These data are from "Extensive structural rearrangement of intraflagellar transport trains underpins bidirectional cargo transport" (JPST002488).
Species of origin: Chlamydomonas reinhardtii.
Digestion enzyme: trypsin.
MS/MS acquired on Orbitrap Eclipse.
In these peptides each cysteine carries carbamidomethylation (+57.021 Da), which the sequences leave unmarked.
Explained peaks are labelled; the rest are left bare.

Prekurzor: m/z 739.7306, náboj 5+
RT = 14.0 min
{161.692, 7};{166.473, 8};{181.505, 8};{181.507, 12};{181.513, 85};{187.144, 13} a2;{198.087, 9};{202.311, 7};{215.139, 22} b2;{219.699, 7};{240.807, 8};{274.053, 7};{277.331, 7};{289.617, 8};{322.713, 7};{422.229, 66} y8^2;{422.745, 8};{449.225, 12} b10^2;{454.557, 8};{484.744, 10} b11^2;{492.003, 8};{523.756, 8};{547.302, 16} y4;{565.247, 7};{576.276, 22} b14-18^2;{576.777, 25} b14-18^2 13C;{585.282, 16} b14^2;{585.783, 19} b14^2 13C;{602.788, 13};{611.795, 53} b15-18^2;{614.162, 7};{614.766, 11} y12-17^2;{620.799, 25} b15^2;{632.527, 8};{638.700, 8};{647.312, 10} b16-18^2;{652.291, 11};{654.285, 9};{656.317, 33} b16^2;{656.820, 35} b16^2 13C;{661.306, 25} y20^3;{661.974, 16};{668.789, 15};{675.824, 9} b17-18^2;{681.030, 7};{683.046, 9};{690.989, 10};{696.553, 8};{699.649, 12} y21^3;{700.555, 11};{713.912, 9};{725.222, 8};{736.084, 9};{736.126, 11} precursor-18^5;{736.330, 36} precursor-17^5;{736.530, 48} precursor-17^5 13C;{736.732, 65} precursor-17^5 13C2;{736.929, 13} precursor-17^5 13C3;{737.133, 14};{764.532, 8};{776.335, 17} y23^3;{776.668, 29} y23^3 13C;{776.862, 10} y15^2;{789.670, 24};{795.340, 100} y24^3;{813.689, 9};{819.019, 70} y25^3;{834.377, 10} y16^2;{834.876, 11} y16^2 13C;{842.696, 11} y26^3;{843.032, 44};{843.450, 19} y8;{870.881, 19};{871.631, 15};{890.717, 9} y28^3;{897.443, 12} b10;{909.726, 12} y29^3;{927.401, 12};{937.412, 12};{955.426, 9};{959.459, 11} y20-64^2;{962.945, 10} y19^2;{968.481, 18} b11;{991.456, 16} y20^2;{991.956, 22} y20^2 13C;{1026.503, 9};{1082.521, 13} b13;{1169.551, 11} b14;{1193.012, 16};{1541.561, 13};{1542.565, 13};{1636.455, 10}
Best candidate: ITATSHAGSAAGGSAAGDDDGGSIDLHGDGDDPAGAPM[+15.9949]RK [strong, 90%]
Modifications: oxidation on M38
Elemental formula: C147H232N48O62S
Monoisotopic mass: 3693.6197 Da
Intensity explained: 63%
Backbone bonds with an ion: 16 of 39
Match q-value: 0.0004